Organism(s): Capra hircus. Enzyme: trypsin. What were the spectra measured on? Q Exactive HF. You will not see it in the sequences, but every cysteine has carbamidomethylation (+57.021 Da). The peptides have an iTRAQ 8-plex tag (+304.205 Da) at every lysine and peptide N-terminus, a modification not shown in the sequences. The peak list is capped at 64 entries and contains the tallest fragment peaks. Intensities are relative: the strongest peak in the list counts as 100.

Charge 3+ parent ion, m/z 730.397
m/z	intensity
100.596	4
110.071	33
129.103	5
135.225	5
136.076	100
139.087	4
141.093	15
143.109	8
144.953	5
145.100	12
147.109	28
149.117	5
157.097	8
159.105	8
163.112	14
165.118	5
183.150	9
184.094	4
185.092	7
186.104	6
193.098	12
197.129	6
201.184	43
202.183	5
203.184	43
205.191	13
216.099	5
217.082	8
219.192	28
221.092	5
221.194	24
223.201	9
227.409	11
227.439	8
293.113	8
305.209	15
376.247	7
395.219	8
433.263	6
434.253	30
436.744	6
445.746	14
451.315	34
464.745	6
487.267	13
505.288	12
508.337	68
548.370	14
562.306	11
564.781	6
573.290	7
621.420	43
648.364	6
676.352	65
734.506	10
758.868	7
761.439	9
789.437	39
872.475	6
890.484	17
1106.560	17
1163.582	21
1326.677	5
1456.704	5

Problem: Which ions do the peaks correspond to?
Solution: 451.32 -> y1 +K, 508.34 -> y2 +G, 621.42 -> y3 +L, 734.51 -> y4 +I, 434.25 -> b1 +E, 505.29 -> b2 +A, 562.31 -> b3 +G, 676.35 -> b4 +N, 789.44 -> b5 +I, 890.48 -> b6 +T, 1106.56 -> b8 +TD, 1163.58 -> b9 +G, 872.48 -> b6-H2O, 761.44 -> a5, 193.10 -> internal GY-CO, 217.08 -> internal TD, 221.09 -> internal GY, 293.11 -> internal YE, 136.08 -> Y immonium, 305.21 -> tag ion

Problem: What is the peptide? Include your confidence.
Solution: EAGNITTDGYEILGK
Probability correct: 0.99

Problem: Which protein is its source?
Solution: Collagen type XII alpha 1 chain (COL12A1, A0A452F8J7), residues 2672 to 2686; number of other genes with the same peptide: 2.

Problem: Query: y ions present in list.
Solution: y1, y2, y3 and y4.

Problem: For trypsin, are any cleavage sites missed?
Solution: No.

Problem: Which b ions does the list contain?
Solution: b1, b2, b3, b4, b5, b6, b8 and b9.